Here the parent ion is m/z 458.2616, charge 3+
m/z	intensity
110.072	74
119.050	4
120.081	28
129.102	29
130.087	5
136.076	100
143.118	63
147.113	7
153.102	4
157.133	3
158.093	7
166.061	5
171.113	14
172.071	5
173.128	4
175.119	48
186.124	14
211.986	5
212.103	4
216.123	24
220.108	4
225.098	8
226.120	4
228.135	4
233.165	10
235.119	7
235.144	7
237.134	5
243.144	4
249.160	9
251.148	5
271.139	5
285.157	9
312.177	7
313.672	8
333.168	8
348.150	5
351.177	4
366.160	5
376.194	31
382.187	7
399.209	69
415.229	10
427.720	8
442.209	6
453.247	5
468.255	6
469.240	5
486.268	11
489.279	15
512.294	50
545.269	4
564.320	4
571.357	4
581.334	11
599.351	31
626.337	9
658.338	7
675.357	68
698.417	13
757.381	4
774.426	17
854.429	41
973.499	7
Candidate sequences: {"KNGVSIVYISHR": "confident, 99%"}
Mods: none | Bond coverage: 8 of 11 | Taxon: Bacillus subtilis | Order not fixed by the main ion series: K1-N2, G3-S5
Ions assigned:
175.12 y1 +R
312.18 y2 +H
399.21 y3 +S
512.29 y4 +I
675.36 y5 +Y
774.43 y6 +V
243.14 b2 +KN
486.27 b5 +GVS
599.35 b6 +I
698.42 b7 +V
158.09 y1-NH3
382.19 y3-NH3
658.34 y5-NH3
226.12 b2-NH3
468.26 b5-H2O
469.24 b5-NH3
581.33 b6-H2O
571.36 a6
172.07 internal NG
225.10 internal SH
271.14 internal NGV
110.07 Imm-H
136.08 Imm-Y

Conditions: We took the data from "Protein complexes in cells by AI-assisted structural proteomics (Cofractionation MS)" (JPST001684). Organism: Bacillus subtilis subsp. subtilis str. 168. Experimental condition: strain: 168. Protease: trypsin. Measurements were performed with Q Exactive as the instrument.